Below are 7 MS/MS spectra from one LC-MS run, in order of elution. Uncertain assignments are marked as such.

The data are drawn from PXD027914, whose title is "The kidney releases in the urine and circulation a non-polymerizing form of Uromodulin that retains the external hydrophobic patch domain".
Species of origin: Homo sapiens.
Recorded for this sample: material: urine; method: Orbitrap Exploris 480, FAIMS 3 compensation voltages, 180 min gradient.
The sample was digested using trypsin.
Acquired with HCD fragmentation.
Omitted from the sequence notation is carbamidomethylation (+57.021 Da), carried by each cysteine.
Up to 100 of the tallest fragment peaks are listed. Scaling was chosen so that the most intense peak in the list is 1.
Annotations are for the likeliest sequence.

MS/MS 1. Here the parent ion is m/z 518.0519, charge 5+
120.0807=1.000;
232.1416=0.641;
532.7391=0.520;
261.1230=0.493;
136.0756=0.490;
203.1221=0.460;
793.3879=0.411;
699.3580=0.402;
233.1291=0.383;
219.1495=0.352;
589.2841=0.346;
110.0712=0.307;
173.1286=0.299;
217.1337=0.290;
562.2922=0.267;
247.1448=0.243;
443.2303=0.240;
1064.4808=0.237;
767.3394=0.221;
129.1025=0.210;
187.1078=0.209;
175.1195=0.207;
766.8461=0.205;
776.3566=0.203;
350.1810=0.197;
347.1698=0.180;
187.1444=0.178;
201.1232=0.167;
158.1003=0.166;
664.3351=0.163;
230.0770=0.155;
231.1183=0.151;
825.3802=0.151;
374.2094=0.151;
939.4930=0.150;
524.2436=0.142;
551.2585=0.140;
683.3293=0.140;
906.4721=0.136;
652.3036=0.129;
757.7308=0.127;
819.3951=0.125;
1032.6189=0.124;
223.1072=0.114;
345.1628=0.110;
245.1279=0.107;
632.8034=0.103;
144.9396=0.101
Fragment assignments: 175.12 [y(1)] | 232.14 [y(2)] | 347.17 [y(3)] | 562.29 [y(5)] | 699.36 [y(6)] | 350.18 [y(6)++] | 1064.48 [y(9)] | 532.74 [y(9)++] | 589.28 [y(10)++] | 632.80 [y(11)++] | 825.38 [y(15)++] | 247.14 [b(2)] | 652.30 [y(12)-H2O++] | 766.85 [y(14)-H2O++] | 767.34 [y(14)-NH3++] | 219.15 [a(2)] | 173.13 [internal IS-CO] | 187.11 [internal SV] | 201.12 [internal IS] | 203.12 [internal VM-CO] | 217.13 [internal FP-CO] | 230.08 [internal NN[Deamidated]] | 231.12 [internal VM] | 233.13 [internal PY-CO] | 245.13 [internal FP] | 261.12 [internal PY] | 345.16 [internal MVN] | 374.21 [internal PYI] | 110.07 [imm H] | 120.08 [imm F] | 136.08 [imm Y]
Match: VFPYISVMVNN[Deamidated]GSLSYDHSKDGR
ID confidence: 0.70
Other possibilities: VFPYISVMVN[Deamidated]NGSLSYDHSKDGR 0.20

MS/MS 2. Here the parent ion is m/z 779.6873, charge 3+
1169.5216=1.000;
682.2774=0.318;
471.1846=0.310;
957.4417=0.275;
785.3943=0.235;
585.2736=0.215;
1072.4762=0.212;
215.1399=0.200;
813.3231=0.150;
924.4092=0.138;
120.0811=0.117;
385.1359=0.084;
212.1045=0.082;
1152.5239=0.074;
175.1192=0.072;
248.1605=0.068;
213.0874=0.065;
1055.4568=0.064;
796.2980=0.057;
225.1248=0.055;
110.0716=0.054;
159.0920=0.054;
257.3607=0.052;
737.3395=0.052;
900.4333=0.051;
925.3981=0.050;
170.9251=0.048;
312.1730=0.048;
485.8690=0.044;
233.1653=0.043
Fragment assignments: 175.12 [y(1)] | 785.39 [y(6)] | 900.43 [y(7)] | 957.44 [y(8)] | 1072.48 [y(9)] | 1169.52 [y(10)] | 585.27 [y(10)++] | 924.41 [b(9)] | 1055.46 [b(10)] | 225.12 [b(2)-H2O] | 215.14 [a(2)] | 212.10 [internal PN] | 213.09 [internal DP] | 385.14 [internal PDGD] | 471.18 [internal PGNSD] | 120.08 [imm F]
Match: EIPGNSDPNMIPDGDFNSYVR
ID confidence: 0.90
Other possibilities: none in contention
Modifications: none; Formula: C100H149N27O36S; Precursor error: +0.9 ppm; Explained intensity: 74%; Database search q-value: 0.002; Termini: one end was not made by the enzyme; Residues the ladder does not order: E1-N9, F16-V20

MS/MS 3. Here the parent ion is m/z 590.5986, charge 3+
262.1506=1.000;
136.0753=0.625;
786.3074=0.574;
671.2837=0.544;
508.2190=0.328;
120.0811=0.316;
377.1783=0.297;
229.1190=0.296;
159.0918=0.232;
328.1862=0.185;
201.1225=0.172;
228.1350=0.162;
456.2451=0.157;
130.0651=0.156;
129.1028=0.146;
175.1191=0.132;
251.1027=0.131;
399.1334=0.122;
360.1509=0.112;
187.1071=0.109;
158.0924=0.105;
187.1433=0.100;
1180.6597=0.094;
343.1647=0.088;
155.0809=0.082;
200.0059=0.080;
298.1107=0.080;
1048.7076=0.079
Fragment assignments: 175.12 [y(1)] | 262.15 [y(2)] | 377.18 [y(3)] | 508.22 [y(4)] | 671.28 [y(5)] | 786.31 [y(6)] | 229.12 [b(2)] | 328.19 [b(3)] | 456.25 [b(4)] | 158.09 [y(1)-NH3] | 360.15 [y(3)-NH3] | 201.12 [a(2)] | 228.14 [internal VQ] | 136.08 [imm Y] | 159.09 [imm W]
Match: LDVQWNDLDYMDSR
ID confidence: 0.99
Other possibilities: none in contention
Modifications: none; Formula: C76H112N20O27S; Precursor error: +0.7 ppm; Explained intensity: 76%; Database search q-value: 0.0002; Termini: one end was not made by the enzyme; Residues the ladder does not order: L1-D2, W5-L8

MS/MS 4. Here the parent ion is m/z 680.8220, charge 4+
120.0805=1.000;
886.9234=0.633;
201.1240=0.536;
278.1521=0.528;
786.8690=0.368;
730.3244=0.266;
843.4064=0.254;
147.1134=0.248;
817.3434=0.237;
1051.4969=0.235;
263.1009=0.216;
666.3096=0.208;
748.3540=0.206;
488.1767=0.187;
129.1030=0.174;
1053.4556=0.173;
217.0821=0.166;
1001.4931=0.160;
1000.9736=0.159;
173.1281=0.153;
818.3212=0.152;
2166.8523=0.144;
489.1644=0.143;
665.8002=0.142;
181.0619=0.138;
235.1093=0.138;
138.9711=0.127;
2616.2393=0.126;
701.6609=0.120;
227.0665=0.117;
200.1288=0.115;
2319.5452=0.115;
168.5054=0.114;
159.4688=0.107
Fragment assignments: 147.11 [y(1)] | 278.15 [y(2)] | 665.80 [y(11)++] | 730.32 [y(12)++] | 786.87 [y(13)++] | 843.41 [y(14)++] | 886.92 [y(15)++] | 1000.97 [y(17)++] | 1051.50 [y(18)++] | 129.10 [y(1)-H2O] | 227.07 [b(2)-NH3] | 488.18 [b(4)-H2O] | 489.16 [b(4)-NH3] | 817.34 [b(7)-H2O] | 818.32 [b(7)-NH3] | 173.13 [internal IS-CO] | 201.12 [internal IS] | 217.08 [internal TD] | 235.11 [internal DF-CO] | 263.10 [internal DF] | 120.08 [imm F]
Match: QDFN[Deamidated]ITDISLLEHRLECGANDMK
ID confidence: 0.85
Other possibilities: anything else 0.15
Modifications: deamidation on N4; Formula: C114H182N32O41S2; Precursor error: +0.3 ppm; Explained intensity: 77%; Residues the ladder does not order: Q1-I5, D7-I8, H13-D21

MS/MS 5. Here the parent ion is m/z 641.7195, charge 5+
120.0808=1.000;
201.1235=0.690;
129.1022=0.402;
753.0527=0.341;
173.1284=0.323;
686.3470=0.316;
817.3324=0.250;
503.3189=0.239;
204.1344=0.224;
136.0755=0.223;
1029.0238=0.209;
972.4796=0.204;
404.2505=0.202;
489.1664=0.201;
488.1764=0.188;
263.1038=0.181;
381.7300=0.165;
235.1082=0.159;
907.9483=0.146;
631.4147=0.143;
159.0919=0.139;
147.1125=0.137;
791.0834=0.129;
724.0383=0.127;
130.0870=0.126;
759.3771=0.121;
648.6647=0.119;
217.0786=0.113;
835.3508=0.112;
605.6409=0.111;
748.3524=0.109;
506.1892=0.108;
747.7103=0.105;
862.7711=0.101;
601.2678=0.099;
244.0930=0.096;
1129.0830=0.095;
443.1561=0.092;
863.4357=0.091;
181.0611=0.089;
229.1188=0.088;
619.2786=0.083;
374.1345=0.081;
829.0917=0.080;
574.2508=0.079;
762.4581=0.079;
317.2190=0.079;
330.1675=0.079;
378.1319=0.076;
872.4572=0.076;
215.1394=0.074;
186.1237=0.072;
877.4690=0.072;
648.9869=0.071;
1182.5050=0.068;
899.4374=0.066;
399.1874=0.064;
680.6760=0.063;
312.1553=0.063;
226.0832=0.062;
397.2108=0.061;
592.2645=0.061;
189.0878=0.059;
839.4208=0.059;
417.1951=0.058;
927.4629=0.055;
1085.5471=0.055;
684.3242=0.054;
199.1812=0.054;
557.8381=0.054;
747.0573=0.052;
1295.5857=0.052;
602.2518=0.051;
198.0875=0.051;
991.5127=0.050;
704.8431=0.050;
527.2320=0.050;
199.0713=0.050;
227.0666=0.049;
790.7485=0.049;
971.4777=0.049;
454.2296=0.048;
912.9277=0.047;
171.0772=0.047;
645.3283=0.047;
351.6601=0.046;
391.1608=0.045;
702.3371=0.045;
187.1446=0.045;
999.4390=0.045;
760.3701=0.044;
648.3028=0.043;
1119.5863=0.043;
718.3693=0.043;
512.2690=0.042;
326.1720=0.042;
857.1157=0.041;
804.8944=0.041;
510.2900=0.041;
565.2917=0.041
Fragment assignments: 147.11 [y(1)] | 204.13 [y(2)] | 317.22 [y(3)] | 404.25 [y(4)] | 503.32 [y(5)] | 631.41 [y(6)] | 762.46 [y(7)] | 381.73 [y(7)++] | 877.47 [y(8)] | 991.51 [y(9)] | 1119.59 [y(11)] | 704.84 [y(13)++] | 839.42 [y(15)++] | 907.95 [y(16)++] | 605.64 [y(16)+++] | 972.48 [y(17)++] | 648.66 [y(17)+++] | 1029.02 [y(18)++] | 686.35 [y(18)+++] | 1085.55 [y(19)++] | 724.04 [y(19)+++] | 1129.08 [y(20)++] | 753.05 [y(20)+++] | 790.75 [y(21)+++] | 829.09 [y(22)+++] | 862.77 [y(23)+++] | 244.09 [b(2)] | 391.16 [b(3)] | 506.19 [b(4)] | 619.28 [b(5)] | 835.35 [b(7)] | 129.10 [y(1)-H2O] | 130.09 [y(1)-NH3] | 186.12 [y(2)-H2O] | 899.44 [y(16)-NH3++] | 226.08 [b(2)-H2O] | 227.07 [b(2)-NH3] | 374.13 [b(3)-NH3] | 488.18 [b(4)-H2O] | 489.17 [b(4)-NH3] | 601.27 [b(5)-H2O] | 602.25 [b(5)-NH3] | 817.33 [b(7)-H2O] | 173.13 [internal IS-CO] | 187.14 [internal IT-CO] | 201.12 [internal IS] | 215.14 [internal IT] | 229.12 [internal N[Deamidated]I] | 235.11 [internal DF-CO] | 263.10 [internal DF] | 312.16 [internal N[Deamidated]IT-H2O] | 330.17 [internal N[Deamidated]IT] | 378.13 [internal DFN[Deamidated]] | 417.20 [internal TDIS] | 120.08 [imm F] | 791.08 [y(21)+++ 13C]
Match: QDFN[Deamidated]ITDISLLEHRLECGANDMKVSLGK
ID confidence: 0.90
Other possibilities: none in contention
Modifications: deamidation on N4; Formula: C136H222N38O47S2; Precursor error: +0.6 ppm; Explained intensity: 75%; Residues the ladder does not order: Q1-D2, R14-L15, E16-C17, G18-A19

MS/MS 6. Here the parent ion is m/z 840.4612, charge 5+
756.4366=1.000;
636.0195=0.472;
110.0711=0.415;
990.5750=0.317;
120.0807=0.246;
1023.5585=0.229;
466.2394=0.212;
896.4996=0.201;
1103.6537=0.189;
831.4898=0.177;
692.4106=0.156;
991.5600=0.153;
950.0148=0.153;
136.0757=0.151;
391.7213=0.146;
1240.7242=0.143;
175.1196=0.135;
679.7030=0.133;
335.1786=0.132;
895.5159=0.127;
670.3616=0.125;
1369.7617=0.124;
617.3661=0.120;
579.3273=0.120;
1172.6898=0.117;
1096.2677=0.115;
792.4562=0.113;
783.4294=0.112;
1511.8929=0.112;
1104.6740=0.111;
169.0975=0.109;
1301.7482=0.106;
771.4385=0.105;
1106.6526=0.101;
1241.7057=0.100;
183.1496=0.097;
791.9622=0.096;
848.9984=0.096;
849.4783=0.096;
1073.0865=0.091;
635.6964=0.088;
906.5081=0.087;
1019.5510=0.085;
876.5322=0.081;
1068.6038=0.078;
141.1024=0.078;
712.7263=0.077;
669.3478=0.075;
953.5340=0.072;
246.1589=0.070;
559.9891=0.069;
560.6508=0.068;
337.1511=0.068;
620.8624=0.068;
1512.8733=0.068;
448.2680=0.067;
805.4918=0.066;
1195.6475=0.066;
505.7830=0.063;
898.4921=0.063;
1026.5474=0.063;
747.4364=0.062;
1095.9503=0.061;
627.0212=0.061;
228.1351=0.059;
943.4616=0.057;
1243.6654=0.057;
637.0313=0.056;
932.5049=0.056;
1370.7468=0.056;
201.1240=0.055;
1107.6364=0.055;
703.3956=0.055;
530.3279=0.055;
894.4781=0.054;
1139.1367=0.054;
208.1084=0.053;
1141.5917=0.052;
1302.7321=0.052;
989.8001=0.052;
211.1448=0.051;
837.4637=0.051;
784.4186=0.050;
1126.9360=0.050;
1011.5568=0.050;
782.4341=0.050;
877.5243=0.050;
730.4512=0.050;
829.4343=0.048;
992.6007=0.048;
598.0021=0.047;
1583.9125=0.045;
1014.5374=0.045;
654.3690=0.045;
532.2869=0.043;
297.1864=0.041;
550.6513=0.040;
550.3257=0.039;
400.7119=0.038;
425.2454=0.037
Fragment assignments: 175.12 [y(1)] | 466.24 [y(4)] | 579.33 [y(5)] | 692.41 [y(6)] | 805.49 [y(7)] | 876.53 [y(8)] | 990.58 [y(9)] | 1103.65 [y(10)] | 1240.72 [y(11)] | 620.86 [y(11)++] | 1369.76 [y(12)] | 1583.91 [y(14)] | 792.46 [y(14)++] | 849.00 [y(15)++] | 906.51 [y(16)++] | 950.01 [y(17)++] | 1023.56 [y(18)++] | 1073.09 [y(19)++] | 1195.65 [y(21)++] | 505.78 [b(9)++] | 1014.54 [y(18)-H2O++] | 1243.67 [y(22)-NH3++] | 208.11 [b(2)-H2O] | 337.15 [b(3)-NH3] | 532.29 [b(5)-H2O] | 669.35 [b(6)-H2O] | 335.18 [b(6)-H2O++] | 782.43 [b(7)-H2O] | 783.43 [b(7)-NH3] | 391.72 [b(7)-H2O++] | 895.52 [b(8)-H2O] | 896.50 [b(8)-NH3] | 448.27 [b(8)-H2O++] | 1106.65 [b(10)-NH3] | 771.44 [b(14)-NH3++] | 953.53 [b(17)-NH3++] | 183.15 [internal LP-CO] | 211.14 [internal LP] | 228.14 [internal LN] | 110.07 [imm H] | 120.08 [imm F] | 136.08 [imm Y]
Match: QPQPVHLLPLHGIQHLNMVFSN[Deamidated]LTLEHINAILLGAYR
ID confidence: 0.95
Other possibilities: none in contention
Modifications: deamidation on N22; Formula: C193H305N53O50S; Precursor error: +0.5 ppm; Explained intensity: 48%; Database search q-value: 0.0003; Residues the ladder does not order: Q1-P9, L10-L16, N17-M18, T24-L25, G34-Y36

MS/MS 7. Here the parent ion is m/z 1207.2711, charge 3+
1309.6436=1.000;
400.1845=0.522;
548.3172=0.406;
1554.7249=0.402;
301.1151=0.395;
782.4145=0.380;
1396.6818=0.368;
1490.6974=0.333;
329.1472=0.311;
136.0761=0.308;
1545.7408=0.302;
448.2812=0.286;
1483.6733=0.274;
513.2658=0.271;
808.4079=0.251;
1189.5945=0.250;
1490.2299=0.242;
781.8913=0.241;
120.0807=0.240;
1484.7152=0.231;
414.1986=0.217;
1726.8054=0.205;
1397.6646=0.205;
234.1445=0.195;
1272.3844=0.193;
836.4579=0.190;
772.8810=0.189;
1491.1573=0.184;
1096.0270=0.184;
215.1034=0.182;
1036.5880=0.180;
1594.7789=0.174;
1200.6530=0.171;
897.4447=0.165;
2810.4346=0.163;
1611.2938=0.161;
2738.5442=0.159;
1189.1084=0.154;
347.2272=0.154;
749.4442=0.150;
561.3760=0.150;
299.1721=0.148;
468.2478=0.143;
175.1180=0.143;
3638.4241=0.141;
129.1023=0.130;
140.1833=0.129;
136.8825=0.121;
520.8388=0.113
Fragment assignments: 175.12 [y(1)] | 548.32 [y(4)] | 782.41 [y(6)] | 897.44 [y(7)] | 1309.64 [y(11)] | 1396.68 [y(12)] | 1554.72 [y(14)] | 1726.81 [y(16)] | 772.88 [b(14)-NH3++] | 808.41 [b(15)-NH3++] | 120.08 [imm F] | 136.08 [imm Y]
Match: ALRLPENTSYSDLTAFLTAASSPSEVDSFPYLR picked at isotope +1
ID confidence: 0.85
Other possibilities: anything else 0.15
Modifications: none; Formula: C162H248N40O54; Explained intensity: 34%; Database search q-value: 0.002; Residues the ladder does not order: A1-L17, T18-A19, A20-S21, P23-V26, S28-F29, P30-L32